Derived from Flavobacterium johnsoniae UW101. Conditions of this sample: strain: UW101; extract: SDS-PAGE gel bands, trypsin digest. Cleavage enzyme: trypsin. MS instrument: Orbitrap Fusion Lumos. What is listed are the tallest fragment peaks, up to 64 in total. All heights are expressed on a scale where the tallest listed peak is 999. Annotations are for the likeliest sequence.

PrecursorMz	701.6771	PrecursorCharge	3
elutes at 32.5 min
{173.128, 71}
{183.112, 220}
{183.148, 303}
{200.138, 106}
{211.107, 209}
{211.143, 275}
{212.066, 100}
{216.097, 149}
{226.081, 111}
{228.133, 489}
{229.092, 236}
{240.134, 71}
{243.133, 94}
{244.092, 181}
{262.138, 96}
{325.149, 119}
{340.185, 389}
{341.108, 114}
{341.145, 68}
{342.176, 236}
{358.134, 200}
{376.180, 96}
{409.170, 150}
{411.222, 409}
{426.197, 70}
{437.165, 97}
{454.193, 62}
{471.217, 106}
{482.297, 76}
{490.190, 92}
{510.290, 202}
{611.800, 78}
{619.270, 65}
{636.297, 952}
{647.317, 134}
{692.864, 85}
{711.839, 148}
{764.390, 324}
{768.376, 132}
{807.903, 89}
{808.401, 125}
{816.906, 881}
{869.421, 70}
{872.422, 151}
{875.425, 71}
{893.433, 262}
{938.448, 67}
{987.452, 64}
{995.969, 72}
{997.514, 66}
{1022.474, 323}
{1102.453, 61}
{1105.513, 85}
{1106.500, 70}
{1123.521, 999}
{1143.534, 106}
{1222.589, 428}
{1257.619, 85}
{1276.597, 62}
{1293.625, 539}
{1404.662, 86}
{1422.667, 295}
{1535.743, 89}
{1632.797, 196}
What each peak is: 183.148 is PL-CO internal; 200.138 is a2; 211.107 is b2-NH3; 211.143 is PL internal; 216.097 is NE-CO internal; 226.081 is NE-H2O internal; 228.133 is b2; 229.092 is NN internal; 243.133 is LE internal; 244.092 is NE internal; 262.138 is y2; 325.149 is b3-NH3; 340.185 is EPL internal; 341.145 is NEP internal; 342.176 is b3; 358.134 is NNE internal; 376.180 is y3; 411.222 is PLEA internal; 454.193 is b4-NH3; 471.217 is b4; 490.190 is PYND internal; 510.290 is PLEAV internal; 611.800 is y10++; 619.270 is y5-NH3; 636.297 is y5; 647.317 is y11++; 711.839 is y12++; 764.390 is y6; 768.376 is y13++; 807.903 is y14-H2O++; 808.401 is y14-H2O++ isotope; 816.906 is y14++; 872.422 is y15-H2O++; 875.425 is y7-H2O; 893.433 is y7; 938.448 is y16++; 1022.474 is y8; 1105.513 is y9-H2O; 1106.500 is y9-NH3; 1123.521 is y9; 1222.589 is y10; 1276.597 is y11-NH3; 1293.625 is y11; 1404.662 is y12-H2O; 1422.667 is y12; 1535.743 is y13; 1632.797 is y14
ID: INNEPLEAVTEEKPYNDK - 99%
Calculated mass: 2102.0168 Da; Matched intensity: 87%; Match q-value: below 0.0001; Protein match: histidine kinase (Fjoh_0229, A5FNE5); Residues: 586-603; Taxon: Flavobacterium johnsoniae